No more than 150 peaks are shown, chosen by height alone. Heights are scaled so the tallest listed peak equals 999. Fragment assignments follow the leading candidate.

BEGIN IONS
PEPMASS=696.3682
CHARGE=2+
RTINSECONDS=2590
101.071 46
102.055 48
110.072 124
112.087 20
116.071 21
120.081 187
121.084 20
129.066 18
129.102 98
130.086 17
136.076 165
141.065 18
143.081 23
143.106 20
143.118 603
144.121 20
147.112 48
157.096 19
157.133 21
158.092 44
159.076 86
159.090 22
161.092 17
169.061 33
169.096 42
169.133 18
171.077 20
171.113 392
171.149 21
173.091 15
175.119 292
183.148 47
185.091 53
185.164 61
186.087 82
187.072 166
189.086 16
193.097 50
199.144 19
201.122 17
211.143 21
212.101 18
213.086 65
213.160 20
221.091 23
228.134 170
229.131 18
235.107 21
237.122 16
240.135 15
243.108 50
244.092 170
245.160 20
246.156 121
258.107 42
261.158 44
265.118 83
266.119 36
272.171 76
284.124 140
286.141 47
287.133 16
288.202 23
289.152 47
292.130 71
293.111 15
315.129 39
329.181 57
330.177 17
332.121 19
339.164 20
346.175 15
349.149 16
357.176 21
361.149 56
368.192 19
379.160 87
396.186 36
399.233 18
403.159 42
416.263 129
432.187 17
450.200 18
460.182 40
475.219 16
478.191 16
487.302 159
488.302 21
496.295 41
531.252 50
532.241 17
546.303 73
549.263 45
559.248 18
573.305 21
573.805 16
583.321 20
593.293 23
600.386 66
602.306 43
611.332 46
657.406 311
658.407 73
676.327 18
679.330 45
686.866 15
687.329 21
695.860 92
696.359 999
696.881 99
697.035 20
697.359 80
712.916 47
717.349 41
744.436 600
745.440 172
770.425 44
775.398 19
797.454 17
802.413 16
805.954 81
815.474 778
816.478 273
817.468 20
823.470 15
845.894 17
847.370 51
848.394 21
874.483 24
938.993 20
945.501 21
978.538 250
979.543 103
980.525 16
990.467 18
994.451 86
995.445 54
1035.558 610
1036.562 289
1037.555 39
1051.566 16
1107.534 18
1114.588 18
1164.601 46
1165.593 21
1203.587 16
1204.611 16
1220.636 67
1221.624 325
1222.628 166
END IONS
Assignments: y1 +R (175.119); y2 +A (246.156); y4 +GI (416.263); y5 +A (487.302); y6 +L (600.386); y7 +G (657.406); y8 +S (744.436); y9 +A (815.474); y10 +Y (978.538); y11 +G (1035.558); y12 +Q[Deamidated] (1164.601); y13 +G (1221.624); b2 +AV (171.113); b3 +G (228.134); b4 +Q[Deamidated] (357.176); y1-17 (158.092); y2-17 (229.131); y4-17 (399.233); y13-18(2+) (602.306); b4-18 (339.164); b5-18 (396.186); b6-18 (559.248); a2 (143.118); a4 (329.181); int. AG-28 (101.071); int. AG (129.066); int. VG-28 (129.102); int. AS-18 (141.065); int. VG (157.096); int. AS (159.076); int. GQ[Deamidated] (187.072); int. GY-28 (193.097); int. GY (221.091); int. YA (235.107); int. GQ[Deamidated]G (244.092); int. VGQ[Deamidated] (286.141); int. GYA (292.130); int. GYAS (379.160); imm(R-17) (112.087); imm(Y) (136.076); a2 13C (144.121); y5 13C (488.302); y7 13C (658.407); y8 13C (745.440); y9 13C (816.478); y10 13C (979.543); y11 13C (1036.562); y13 13C (1222.628)
Proposed peptide: AVGQ[Deamidated]GYASGLAGIAR
Conf.: 99%
Modified residues: deamidation on Q4
Formula: C60H98N18O20
Precursor mass error: +1.0 ppm
Backbone bonds with an ion: 12 of 14
Protein match: Tellurium resistance protein terE (terE, Q0RDE6)
Protein positions: 171-185
Organism: Frankia alni
Observed mass: 1390.722 Da
Order not shown by the fragments: A1-V2, G12-I13

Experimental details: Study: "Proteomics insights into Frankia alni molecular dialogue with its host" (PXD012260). This sample is of Frankia alni ACN14a origin. Proteomic profiling of the nitrogen-fixing actinobacterium Frankia alni ACN14a to define proteins involved in its molecular dialogue with its actinorhizal plant host. Proteins briefly run into SDS-PAGE, excised as a single band, trypsin-digested; peptides analysed by nanoLC-MS/MS on a Q Exactive HF. Recorded for this sample: strain: ACN14a. The sample was digested using trypsin.